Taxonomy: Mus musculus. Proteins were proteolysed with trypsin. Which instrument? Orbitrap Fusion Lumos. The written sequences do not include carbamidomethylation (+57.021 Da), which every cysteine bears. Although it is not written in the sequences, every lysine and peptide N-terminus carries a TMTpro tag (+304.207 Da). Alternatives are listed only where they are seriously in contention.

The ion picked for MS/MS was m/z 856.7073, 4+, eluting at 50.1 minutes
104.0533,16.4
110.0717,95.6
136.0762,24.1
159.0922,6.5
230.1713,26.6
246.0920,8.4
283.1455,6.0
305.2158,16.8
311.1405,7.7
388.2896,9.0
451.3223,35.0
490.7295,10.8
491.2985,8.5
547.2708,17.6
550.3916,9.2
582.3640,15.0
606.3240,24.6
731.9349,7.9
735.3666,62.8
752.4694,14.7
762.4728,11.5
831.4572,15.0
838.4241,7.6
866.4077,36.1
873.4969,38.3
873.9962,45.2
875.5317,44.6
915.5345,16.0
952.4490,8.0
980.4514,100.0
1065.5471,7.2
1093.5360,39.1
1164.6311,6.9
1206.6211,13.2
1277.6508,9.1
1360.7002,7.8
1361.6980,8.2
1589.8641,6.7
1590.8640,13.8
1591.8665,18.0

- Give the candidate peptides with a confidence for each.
  1. WDEMNILATYHPADKDYGLMK	0.99

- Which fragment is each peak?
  [(451.3223, "y1"), (582.3640, "y2"), (752.4694, "y4"), (915.5345, "y5"), (731.9349, "y7++"), (873.4969, "y10++"), (491.2985, "b1"), (606.3240, "b2"), (735.3666, "b3"), (866.4077, "b4"), (980.4514, "b5"), (1093.5360, "b6"), (1206.6211, "b7"), (1277.6508, "b8"), (1360.7002, "b9-H2O"), (1065.5471, "a6"), (246.0920, "MN internal"), (831.4572, "PADKD internal"), (104.0533, "imm M"), (110.0717, "imm H"), (136.0762, "imm Y"), (159.0922, "imm W"), (305.2158, "tag ion"), (873.9962, "y10++ isotope"), (1361.6980, "b9-H2O isotope")]

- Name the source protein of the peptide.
  Protein phosphatase inhibitor 2 (Ppp1r2, Q9DCL8), residues 48 to 68.